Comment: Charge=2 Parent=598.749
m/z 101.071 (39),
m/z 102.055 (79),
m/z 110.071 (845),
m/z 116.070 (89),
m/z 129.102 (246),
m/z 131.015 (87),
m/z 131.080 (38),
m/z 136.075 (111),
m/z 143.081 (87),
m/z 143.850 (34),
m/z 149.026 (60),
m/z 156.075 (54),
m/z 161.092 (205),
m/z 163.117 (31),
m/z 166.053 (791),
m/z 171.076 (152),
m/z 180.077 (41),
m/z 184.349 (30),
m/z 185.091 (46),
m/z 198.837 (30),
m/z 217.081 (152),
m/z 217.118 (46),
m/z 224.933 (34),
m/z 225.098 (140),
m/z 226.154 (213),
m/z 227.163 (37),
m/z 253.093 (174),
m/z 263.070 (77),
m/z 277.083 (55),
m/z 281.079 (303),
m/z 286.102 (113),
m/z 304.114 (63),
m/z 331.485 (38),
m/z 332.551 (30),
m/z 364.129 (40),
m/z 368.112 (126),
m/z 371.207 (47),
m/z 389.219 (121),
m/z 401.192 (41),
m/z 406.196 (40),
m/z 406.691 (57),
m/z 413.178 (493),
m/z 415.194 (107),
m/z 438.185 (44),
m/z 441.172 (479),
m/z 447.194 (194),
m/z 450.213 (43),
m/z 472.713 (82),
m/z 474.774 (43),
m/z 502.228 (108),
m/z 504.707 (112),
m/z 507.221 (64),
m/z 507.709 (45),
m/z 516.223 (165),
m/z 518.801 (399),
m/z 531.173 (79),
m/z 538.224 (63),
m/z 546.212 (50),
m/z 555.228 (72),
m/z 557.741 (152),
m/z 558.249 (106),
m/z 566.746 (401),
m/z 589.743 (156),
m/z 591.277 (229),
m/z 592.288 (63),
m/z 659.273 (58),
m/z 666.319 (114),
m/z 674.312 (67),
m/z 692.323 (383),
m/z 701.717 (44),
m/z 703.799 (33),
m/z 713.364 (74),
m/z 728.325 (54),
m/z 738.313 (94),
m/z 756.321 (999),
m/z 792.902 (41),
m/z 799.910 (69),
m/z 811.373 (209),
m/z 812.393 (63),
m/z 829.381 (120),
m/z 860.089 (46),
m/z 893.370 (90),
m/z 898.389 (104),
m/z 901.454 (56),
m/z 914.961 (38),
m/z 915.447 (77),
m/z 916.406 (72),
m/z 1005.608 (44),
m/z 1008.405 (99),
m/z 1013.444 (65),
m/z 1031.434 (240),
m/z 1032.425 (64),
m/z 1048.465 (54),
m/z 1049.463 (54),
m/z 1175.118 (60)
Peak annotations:
| m/z | ion |
|---|---|
| 166.05 | y1 +M[+15.9949] |
| 281.08 | y2 +D |
| 368.11 | y3 +S |
| 531.17 | y4 +Y |
| 659.27 | y5 +K |
| 756.32 | y6 +P |
| 893.37 | y7 +H |
| 447.19 | y7²⁺ |
| 1008.41 | y8 +D |
| 504.71 | y8²⁺ |
| 555.23 | y9²⁺ +T |
| 304.11 | b3 +STD |
| 441.17 | b4 +H |
| 538.22 | b5 +P |
| 666.32 | b6 +K |
| 829.38 | b7 +Y |
| 415.19 | b7²⁺ |
| 916.41 | b8 +S |
| 1031.43 | b9 +D |
| 516.22 | b9²⁺ |
| 102.06 | y1-CH4SO |
| 217.08 | y2-CH4SO |
| 263.07 | y2-H2O |
| 692.32 | y6-CH4SO |
| 738.31 | y6-H2O |
| 438.19 | y7-H2O²⁺ |
| 171.08 | b2-H2O |
| 286.10 | b3-H2O |
| 811.37 | b7-H2O |
| 507.22 | b9-H2O²⁺ |
| 507.71 | b9-NH3²⁺ |
| 161.09 | a2 |
| 413.18 | a4 |
| 566.75 | prec-CH4SO²⁺ |
| 589.74 | prec-H2O²⁺ |
| 225.10 | int(DH-CO) |
| 226.15 | int(PK) |
| 253.09 | int(DH) |
| 389.22 | int(PKY) |
| 591.28 | int(PKYSD) |
| 110.07 | Imm-H |
| 136.08 | Imm-Y |
Candidate sequences:
#1 STDHPKYSDM[+15.9949], 99%
Mods: oxidation on M10; Molecular formula: C49H73N13O20S; Calculated monoisotopic mass: 1195.4816 Da; Intensity explained: 71%; Bonds covered: 9 of 9; From protein: Histone H1.0 (H1-0, P07305); Location: 22-31

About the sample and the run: Taxonomy: Homo sapiens. Spectra were acquired by HCD fragmentation.